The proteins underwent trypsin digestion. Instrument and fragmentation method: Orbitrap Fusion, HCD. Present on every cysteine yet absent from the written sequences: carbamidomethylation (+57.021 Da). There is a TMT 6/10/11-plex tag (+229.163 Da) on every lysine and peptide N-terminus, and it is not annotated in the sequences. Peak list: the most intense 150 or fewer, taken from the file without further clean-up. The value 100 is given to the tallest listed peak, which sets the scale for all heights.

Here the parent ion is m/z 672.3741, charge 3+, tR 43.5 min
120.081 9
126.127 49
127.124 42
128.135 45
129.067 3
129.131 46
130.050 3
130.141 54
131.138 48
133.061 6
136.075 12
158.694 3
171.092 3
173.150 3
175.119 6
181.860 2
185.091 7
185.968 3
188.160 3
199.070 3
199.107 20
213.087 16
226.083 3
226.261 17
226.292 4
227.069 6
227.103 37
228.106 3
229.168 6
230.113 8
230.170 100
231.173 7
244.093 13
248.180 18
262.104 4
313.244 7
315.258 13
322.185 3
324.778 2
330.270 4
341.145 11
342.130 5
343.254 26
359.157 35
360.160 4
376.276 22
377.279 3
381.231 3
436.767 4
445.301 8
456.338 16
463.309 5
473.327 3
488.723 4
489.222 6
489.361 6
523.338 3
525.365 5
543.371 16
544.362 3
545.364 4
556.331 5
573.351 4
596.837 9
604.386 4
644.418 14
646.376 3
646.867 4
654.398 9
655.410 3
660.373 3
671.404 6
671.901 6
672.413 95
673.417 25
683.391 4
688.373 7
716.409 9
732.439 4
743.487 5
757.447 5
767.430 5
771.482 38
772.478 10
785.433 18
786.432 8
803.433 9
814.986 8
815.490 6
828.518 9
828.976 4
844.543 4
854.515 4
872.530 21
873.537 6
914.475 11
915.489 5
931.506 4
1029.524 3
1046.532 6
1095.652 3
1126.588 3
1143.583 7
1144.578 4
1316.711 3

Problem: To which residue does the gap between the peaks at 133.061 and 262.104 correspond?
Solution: The match is glutamate (E): gap 129.043, residue mass 129.043.

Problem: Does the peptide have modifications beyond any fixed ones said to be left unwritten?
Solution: No, none.

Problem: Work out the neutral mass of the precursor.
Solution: Computed: 2014.100 Da. Method: (m/z − 1.00728) × 3.

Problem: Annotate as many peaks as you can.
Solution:
* 133.06 = y1
* 262.10 = y2
* 359.16 = y3
* 716.41 = y4
* 931.51 = y6
* 1046.53 = y7
* 1143.58 = y8
* 343.25 = b1
* 456.34 = b2
* 543.37 = b3
* 771.48 = b5
* 872.53 = b6
* 828.98 = b11++
* 244.09 = y2-H2O
* 341.15 = y3-H2O
* 342.13 = y3-NH3
* 785.43 = y5-H2O
* 914.48 = y6-NH3
* 525.37 = b3-H2O
* 654.40 = b4-H2O
* 854.52 = b6-H2O
* 315.26 = a1
* 743.49 = a5
* 230.17 = cleaved tag
* 126.13 = tag reporter
* 127.12 = tag reporter
* 128.14 = tag reporter
* 129.13 = tag reporter
* 130.14 = tag reporter
* 131.14 = tag reporter
* 231.17 = cleaved tag isotope
* 360.16 = y3 isotope
* 786.43 = y5-H2O isotope
* 873.54 = b6 isotope
* 1144.58 = y8 isotope

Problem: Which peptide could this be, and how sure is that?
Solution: ILSEVTPDQSKPEN
Assignment confidence: secure

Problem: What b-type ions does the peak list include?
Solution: b1, b2, b3, b5, b6 and b11.